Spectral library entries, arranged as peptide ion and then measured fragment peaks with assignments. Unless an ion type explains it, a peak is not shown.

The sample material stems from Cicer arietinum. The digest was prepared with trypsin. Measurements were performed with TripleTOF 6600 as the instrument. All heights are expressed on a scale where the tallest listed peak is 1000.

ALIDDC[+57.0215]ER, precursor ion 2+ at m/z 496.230
```
185.127=160 <b2>
404.172=80 <y6^2+>
464.198=280 <y3>
579.222=240 <y4>
694.246=920 <y5>
807.332=1000 <y6>
920.406=120 <y7>
```
Match probability: 0.99